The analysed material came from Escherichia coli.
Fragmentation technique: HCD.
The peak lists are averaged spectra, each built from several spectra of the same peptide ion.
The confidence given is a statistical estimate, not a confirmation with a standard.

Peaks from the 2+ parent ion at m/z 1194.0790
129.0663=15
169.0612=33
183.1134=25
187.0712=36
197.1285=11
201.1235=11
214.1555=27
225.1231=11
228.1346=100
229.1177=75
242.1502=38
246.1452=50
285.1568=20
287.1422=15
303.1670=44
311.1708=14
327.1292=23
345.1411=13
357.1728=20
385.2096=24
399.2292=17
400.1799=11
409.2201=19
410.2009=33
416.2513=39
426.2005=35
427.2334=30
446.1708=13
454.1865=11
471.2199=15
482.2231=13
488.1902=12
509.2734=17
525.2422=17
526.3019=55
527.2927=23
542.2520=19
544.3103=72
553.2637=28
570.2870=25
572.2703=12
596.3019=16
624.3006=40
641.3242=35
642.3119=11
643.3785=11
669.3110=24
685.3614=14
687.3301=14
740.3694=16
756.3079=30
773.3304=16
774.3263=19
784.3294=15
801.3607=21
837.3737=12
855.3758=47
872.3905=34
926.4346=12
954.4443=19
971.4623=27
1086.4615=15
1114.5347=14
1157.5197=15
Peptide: GEVVNAAC[Carbamidomethyl]AVDAGSVDQTVQLGQV - near certain, 99%
Modifications: carbamidomethylation on C8; Share of listed intensity explained: 66%; Taxon: Escherichia coli; Stretches of unproven order: G1-E2, N5-A6, D11-A12, G13-T18, Q23-V24
Explained peaks:
228.1346: y_2-H2O+
229.1177: y_2-NH3+
544.3103: y_5+
246.1452: y_2+
855.3758: b_9-NH3+
303.1670: y_3+
624.3006: b_7-NH3+
416.2513: y_4+
242.1502: int(QL)
187.0712: b_2+
641.3242: b_7+
872.3905: b_9+
169.0612: b_2-H2O+
427.2334: int(QLGQ)
553.2637: b_6-NH3+
214.1555: int(QL-CO)
971.4623: b_10+
570.2870: b_6+
183.1134: int(TV-H2O)
385.2096: b_4+
327.1292: int(DQT-H2O)
801.3607: b_8+
357.1728: int(AVDA)
285.1568: y_3-H2O+
954.4443: b_10-NH3+
399.2292: y_4-NH3+
129.0663: int(AG)
784.3294: b_8-NH3+
1157.5197: b_12+
482.2231: b_5-NH3+
446.1708: int(C[Carbamidomethyl]AVD)
345.1411: int(DQT)
643.3785: y_6+
201.1235: int(TV)